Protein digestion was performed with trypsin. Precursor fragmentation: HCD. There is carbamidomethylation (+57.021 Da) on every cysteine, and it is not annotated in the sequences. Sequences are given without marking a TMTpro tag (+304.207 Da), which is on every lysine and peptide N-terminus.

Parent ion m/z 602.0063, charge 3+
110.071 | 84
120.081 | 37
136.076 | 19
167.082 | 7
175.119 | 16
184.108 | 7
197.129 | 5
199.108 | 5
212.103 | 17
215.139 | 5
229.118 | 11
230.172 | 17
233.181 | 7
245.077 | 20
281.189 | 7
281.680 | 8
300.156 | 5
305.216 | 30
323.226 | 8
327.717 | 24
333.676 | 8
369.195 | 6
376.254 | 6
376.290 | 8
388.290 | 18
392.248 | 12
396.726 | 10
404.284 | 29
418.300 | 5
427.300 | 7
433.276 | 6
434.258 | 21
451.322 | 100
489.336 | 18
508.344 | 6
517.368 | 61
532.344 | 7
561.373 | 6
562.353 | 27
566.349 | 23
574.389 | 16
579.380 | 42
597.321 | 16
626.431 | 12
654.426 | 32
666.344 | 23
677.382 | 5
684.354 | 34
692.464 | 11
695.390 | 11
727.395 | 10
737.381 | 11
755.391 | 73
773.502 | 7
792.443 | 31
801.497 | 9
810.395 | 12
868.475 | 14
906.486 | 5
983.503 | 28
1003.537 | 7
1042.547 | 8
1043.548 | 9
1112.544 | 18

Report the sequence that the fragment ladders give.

The precursor is at m/z 602.0063, its charge is 3+, and its neutral mass is 1802.997 Da.

Start at 19.018 (water plus a proton) and follow the y series from the C-terminus:
y1 451.322: +432.304 = K(+304.21)
y2 579.380: +128.058 = Q
y3 692.464: +113.084 = L/I
Last y ion to whole peptide (MH+): 1111.54 = a gap (residues unknown)

The b ions, taken from the N-terminus, build up from a proton (1.007):
b1 434.258: +433.251 = E with the terminal +304.21
b2 597.321: +163.063 = Y
b3 684.354: +87.033 = S
b4 755.391: +71.037 = A
b5 868.475: +113.084 = L/I
b6 983.503: +115.028 = D
b7 1112.544: +129.041 = E
From the final b ion to the whole peptide (MH+ minus water): 673.45 = a gap (residues unknown)

The matched peptide is EYSALDELQK, calculated mass 1802.991 Da. Note that the steps do not separate L from I.

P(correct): 99%
Peak identities: 136.076 (Imm-Y), 281.680 (y2-NH3++), 300.156 (internal ALD), 305.216 (cleaved tag), 434.258 (b1+), 451.322 (y1+), 561.373 (y2-H2O+), 562.353 (y2-NH3+), 579.380 (y2+), 597.321 (b2+), 666.344 (b3-H2O+), 684.354 (b3+), 692.464 (y3+), 727.395 (a4+), 737.381 (b4-H2O+), 755.391 (b4+), 868.475 (b5+), 983.503 (b6+), 1112.544 (b7+)